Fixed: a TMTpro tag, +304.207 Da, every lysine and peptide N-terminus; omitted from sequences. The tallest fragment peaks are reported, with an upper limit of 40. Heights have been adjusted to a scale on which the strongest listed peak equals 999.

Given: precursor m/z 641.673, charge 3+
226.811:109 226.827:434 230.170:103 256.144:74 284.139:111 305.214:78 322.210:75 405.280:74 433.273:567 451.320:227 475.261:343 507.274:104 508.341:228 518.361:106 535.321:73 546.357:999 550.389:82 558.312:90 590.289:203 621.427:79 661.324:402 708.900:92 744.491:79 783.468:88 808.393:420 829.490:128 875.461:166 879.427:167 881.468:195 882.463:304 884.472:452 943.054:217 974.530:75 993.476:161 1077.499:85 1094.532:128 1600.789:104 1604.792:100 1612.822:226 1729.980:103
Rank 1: QLPWTNAFADAQTR
Match confidence: 99%
Modified residues: only the fixed ones; Formula: C80[13C]7H132N22[15N]2O25; Calculated mass: 1921.9971 Da; Cleavages seen: 9 of 13; Precursor neutral mass: 1921.997 Da; Order taken from the database: P3-W4, A11-R14
Ion assignments:
ion	m/z
internal PW-CO	256.144
internal PW	284.139
whole tag	305.214
a1	405.280
b1	433.273
y4	475.261
a2	518.361
b2	546.357
y5	590.289
y6	661.324
y7	808.393
b4	829.490
y8	879.427
y9	993.476
y10-NH3	1077.499
y10	1094.532

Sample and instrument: enzyme=trypsin. Note that the instrument was Orbitrap Fusion Lumos.